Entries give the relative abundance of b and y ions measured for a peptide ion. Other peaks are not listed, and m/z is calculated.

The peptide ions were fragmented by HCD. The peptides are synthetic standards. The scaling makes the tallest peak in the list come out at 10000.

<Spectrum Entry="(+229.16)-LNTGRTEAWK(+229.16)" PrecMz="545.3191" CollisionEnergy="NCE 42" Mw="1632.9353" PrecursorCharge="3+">
<x>343.254 376.276 386.237 436.761 457.297 501.283 558.345 562.355 589.330 615.366 629.841 633.392 646.351 762.435 863.482</x>
<I>2100 10000 400 300 2000 1500 800 3999 500 1300 700 3601 1300 1100 1100</I>
<label>"b1" "y1" "b5(2+)" "b6(2+)" "b2" "b7(2+)" "b3" "y2" "y8(2+)" "b4" "b9(2+)" "y3" "y9(2+)" "y4" "y5"</label>
</Spectrum>

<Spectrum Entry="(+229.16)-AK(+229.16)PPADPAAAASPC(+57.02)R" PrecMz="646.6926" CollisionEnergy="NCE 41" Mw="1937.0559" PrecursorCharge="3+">
<x>175.119 301.207 329.736 378.263 432.202 462.308 519.234 519.821 568.347 590.271 592.280 603.866 639.385 640.806 658.465 661.309 674.903 710.422 732.346 803.383 819.435 900.436 1015.463 1038.635 1086.500 1183.552 1280.605</x>
<I>1000 1300 1801 600 800 1200 600 9199 400 800 100 1300 1000 400 1300 1000 600 200 1500 900 200 10000 300 500 100 400 1000</I>
<label>"y1" "b1" "b2(2+)" "b3(2+)" "y3" "b5(2+)" "y4" "b6(2+)" "b7(2+)" "y5" "y12(2+)" "b8(2+)" "b9(2+)" "y13(2+)" "b2" "y6" "b10(2+)" "b11(2+)" "y7" "y8" "y14(2+)" "y9" "y10" "b6" "y11" "y12" "y13"</label>
</Spectrum>

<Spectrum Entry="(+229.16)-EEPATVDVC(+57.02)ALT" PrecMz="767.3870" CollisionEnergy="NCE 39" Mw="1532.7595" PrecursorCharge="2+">
<x>120.066 233.150 359.213 488.255 585.308 656.345 757.393 856.461 971.488 1070.557 1230.587 1301.625</x>
<I>200 500 1000 4800 500 5098 5801 2100 10000 1500 400 200</I>
<label>"y1" "y2" "b1" "b2" "b3" "b4" "b5" "b6" "b7" "b8" "b9" "b10"</label>
</Spectrum>

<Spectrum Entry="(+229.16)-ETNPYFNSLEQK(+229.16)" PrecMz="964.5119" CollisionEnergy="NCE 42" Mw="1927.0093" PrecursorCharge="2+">
<x>359.213 376.276 460.260 504.334 574.303 633.377 671.356 746.461 833.493 834.419 947.536 981.488 1094.604 1182.563 1257.668 1354.720</x>
<I>10000 5298 5400 3999 7500 1899 1500 800 900 1300 800 500 500 300 100 300</I>
<label>"b1" "y1" "b2" "y2" "b3" "y3" "b4" "y4" "y5" "b5" "y6" "b6" "y7" "b8" "y8" "y9"</label>
</Spectrum>

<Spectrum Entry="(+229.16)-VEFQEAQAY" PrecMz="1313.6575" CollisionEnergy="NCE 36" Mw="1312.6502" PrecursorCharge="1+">
<x>182.081 329.239 458.281 605.350 733.408 862.451 933.488 1061.547 1132.584</x>
<I>200 4299 10000 4800 6001 6699 2700 1200 200</I>
<label>"y1" "b1" "b2" "b3" "b4" "b5" "b6" "b7" "b8"</label>
</Spectrum>

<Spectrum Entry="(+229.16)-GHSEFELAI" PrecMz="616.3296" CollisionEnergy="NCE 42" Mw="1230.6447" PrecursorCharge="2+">
<x>132.102 203.139 287.192 320.666 394.200 424.251 458.722 511.283 640.325 787.394 916.436</x>
<I>1300 1100 900 10000 4500 3999 3501 1801 6201 2100 3000</I>
<label>"y1" "y2" "b1" "b4(2+)" "b5(2+)" "b2" "b6(2+)" "b3" "b4" "b5" "b6"</label>
</Spectrum>

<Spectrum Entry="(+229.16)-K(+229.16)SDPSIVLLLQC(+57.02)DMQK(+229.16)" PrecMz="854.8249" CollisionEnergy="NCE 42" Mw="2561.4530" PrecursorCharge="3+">
<x>337.734 376.276 395.247 443.774 487.290 504.334 543.832 587.428 593.366 635.375 649.908 674.460 706.450 750.402 789.487 910.432 973.572 1038.491 1086.656 1151.575 1185.724 1264.659 1298.808</x>
<I>100 2200 10000 300 5298 1200 6001 400 6699 1899 1801 200 200 900 2100 900 600 500 600 500 500 200 200</I>
<label>"b2(2+)" "y1" "b3(2+)" "b4(2+)" "b5(2+)" "y2" "b6(2+)" "b1" "b7(2+)" "y3" "b8(2+)" "b2" "b9(2+)" "y4" "b3" "y5" "b5" "y6" "b6" "y7" "b7" "y8" "b8"</label>
</Spectrum>

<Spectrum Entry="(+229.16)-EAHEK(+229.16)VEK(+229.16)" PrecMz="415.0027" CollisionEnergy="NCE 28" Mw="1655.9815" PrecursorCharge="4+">
<x>284.158 348.679 351.875 359.213 376.276 384.897 409.920 427.912 430.250 433.599 481.326 505.318 527.308 545.847 567.309 576.843 604.387 614.377 641.364 649.895 696.351</x>
<I>6802 4600 6602 2500 3799 2100 1000 1400 6899 700 8701 5601 1400 10000 2700 400 3601 400 200 200 300</I>
<label>"b3(2+)" "b4(2+)" "b5(3+)" "b1" "y1" "b6(3+)" "y6(3+)" "b7(3+)" "b2" "y7(3+)" "y4(2+)" "y2" "b5(2+)" "y5(2+)" "b3" "b6(2+)" "y3" "y6(2+)" "b7(2+)" "y7(2+)" "b4"</label>
</Spectrum>

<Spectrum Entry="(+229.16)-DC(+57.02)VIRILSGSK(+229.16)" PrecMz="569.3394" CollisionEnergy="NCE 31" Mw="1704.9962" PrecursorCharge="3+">
<x>345.197 376.276 437.244 463.308 493.786 495.319 505.228 520.329 550.328 551.861 593.844 601.395 604.296 607.361 622.355 665.871 681.410 717.380 720.445 833.529</x>
<I>4800 1899 7598 1700 1000 700 1200 4800 3201 900 1100 800 4299 10000 600 500 8599 2200 4800 4600</I>
<label>"b1" "y1" "b5(2+)" "y2" "b6(2+)" "y7(2+)" "b2" "y3" "b7(2+)" "y8(2+)" "b8(2+)" "y9(2+)" "b3" "y4" "b9(2+)" "b10(2+)" "y10(2+)" "b4" "y5" "y6"</label>
</Spectrum>

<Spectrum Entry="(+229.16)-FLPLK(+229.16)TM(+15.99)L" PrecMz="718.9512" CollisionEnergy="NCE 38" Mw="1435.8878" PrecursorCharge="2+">
<x>132.102 279.137 377.239 474.293 490.323 529.362 579.886 587.375 653.404 700.460 737.443 947.580 1060.664</x>
<I>100 100 10000 300 6201 2100 1700 200 500 600 200 900 200</I>
<label>"y1" "y2" "b1" "y6(2+)" "b2" "b5(2+)" "b6(2+)" "b3" "b7(2+)" "b4" "y4" "y6" "y7"</label>
</Spectrum>

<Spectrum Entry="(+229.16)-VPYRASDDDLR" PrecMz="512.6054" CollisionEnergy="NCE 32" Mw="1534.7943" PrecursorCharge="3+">
<x>175.119 288.203 329.239 373.232 403.230 509.780 518.257 567.293 604.289 624.807 633.284 681.349 720.316 791.353</x>
<I>700 6201 1100 300 300 1100 400 1200 500 10000 200 300 300 400</I>
<label>"y1" "y2" "b1" "b4(2+)" "y3" "b7(2+)" "y4" "b8(2+)" "y10(2+)" "b9(2+)" "y5" "b10(2+)" "y6" "y7"</label>
</Spectrum>